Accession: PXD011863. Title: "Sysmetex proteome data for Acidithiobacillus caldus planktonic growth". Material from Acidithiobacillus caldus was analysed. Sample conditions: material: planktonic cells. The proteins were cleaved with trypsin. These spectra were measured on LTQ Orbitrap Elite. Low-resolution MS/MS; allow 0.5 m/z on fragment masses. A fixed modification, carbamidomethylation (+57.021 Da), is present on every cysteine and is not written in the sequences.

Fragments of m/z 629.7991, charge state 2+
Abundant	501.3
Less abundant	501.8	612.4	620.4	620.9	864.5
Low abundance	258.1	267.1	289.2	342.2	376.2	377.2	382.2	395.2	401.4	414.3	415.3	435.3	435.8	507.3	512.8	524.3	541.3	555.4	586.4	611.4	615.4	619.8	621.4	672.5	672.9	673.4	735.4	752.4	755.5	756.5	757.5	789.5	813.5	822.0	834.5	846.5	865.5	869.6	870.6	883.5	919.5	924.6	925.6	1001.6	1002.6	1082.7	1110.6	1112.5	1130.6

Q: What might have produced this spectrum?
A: {"AWHEDLMSAAK": "99%"}

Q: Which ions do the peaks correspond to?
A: 376.2 y4; 507.3 y5; 620.4 y6; 735.4 y7; 864.5 y8; 1001.6 y9; 501.3 y9++; 395.2 b3; 524.3 b4; 752.4 b6; 883.5 b7; 1112.5 b10; 611.4 a5; 620.9 precursor-H2O++; 1002.6 y9 M+1

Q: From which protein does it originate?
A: superoxide dismutase (BAE27_00465, A0A1E7YR88), residues 107 to 117 (not unique: other genes encoding it, 1).

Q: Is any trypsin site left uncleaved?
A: Zero.

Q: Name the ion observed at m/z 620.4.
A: m/z 620.4 = y6; the last 6 residues (LMSAAK), charge 1+.